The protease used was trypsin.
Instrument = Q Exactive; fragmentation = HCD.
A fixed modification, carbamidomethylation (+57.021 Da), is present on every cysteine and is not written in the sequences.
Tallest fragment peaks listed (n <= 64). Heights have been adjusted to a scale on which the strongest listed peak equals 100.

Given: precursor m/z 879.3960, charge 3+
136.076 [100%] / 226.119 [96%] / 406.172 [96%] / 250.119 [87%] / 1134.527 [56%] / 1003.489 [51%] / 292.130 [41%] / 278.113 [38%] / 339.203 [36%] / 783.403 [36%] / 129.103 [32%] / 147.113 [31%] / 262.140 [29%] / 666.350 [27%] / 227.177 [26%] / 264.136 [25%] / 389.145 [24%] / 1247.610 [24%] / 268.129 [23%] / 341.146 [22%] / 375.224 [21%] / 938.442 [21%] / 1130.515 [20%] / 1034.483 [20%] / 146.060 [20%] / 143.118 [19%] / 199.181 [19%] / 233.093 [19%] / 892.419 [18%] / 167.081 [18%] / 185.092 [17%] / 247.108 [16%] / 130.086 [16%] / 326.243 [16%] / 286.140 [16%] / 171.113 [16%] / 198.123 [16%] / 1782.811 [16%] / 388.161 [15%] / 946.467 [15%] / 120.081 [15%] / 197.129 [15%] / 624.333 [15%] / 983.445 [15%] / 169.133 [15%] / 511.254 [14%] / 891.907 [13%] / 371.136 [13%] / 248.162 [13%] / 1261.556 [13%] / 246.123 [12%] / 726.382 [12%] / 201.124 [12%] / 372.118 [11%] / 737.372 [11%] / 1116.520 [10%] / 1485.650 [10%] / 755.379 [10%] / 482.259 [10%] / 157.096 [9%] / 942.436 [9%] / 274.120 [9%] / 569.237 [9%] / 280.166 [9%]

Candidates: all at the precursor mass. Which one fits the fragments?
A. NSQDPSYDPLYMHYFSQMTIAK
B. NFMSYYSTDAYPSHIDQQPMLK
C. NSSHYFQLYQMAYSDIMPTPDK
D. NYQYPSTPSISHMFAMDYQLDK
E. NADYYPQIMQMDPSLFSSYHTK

Answer D: NYQYPSTPSISHMFAMDYQLDK.

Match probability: 0.99
Ion assignments: 136.076 is imm. Y, 406.172 is b3, 250.119 is a2, 292.130 is int(YQ), 278.113 is b2, 129.103 is y1-H2O, 147.113 is y1, 262.140 is y2, 666.350 is y5, 264.136 is int(YQ-CO), 389.145 is b3-NH3, 268.129 is int(PST-H2O), 375.224 is y3, 1130.515 is y9, 1034.483 is y18^2, 167.081 is int(PS-H2O), 185.092 is int(PS), 130.086 is y1-NH3, 286.140 is int(PST), 1782.811 is y15, 388.161 is b3-H2O, 120.081 is imm. F, 983.445 is y8, 891.907 is y15^2, 1261.556 is y10, 201.124 is int(SI), 1485.650 is y12, 157.096 is int(PS-CO), 942.436 is y16^2, 569.237 is b4